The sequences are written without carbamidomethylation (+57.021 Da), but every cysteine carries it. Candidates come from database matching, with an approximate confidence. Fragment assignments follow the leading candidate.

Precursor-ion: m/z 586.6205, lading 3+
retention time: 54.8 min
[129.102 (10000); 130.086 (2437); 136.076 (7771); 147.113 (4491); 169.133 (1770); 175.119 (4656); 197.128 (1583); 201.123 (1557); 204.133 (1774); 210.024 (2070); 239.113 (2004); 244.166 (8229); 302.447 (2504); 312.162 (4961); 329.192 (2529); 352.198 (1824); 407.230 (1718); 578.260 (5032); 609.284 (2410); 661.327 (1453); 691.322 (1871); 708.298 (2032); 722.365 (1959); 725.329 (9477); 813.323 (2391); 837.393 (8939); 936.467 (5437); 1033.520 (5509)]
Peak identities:
* 147.113 = y1 +K
* 244.166 = y2 +P
* 407.230 = y3 +Y
* 609.284 = y5 +SD
* 722.365 = y6 +L
* 837.393 = y7 +D
* 936.467 = y8 +V
* 1033.520 = y9 +P
* 578.260 = b5
* 725.329 = b6 +F
* 129.102 = y1-H2O
* 130.086 = y1-NH3
* 661.327 = b6-CH4SO
* 708.298 = b6-NH3
* 169.133 = internal PV-CO
* 197.128 = internal PV
* 201.123 = internal LS
* 136.076 = Imm-Y
ID: KM(ox)TSNFPVDLSDYPK - 99%
Mods: oxidation on M2
Formula: C78H120N18O26S
Calculated mass: 1756.8342 Da
Precursor error: +3.1 ppm
Explained intensity: 75%
Source protein: Apolipoprotein B-100 (APOB, P04114)
Position in protein: 1188-1202
Precursor neutral mass: 1756.840 Da
Residues whose order the peaks leave open: K1-N5, S11-D12

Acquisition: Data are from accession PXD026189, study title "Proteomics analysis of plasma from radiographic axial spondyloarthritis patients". The sample material stems from Homo sapiens. The protease used was trypsin. MS/MS acquired on Q Exactive HF.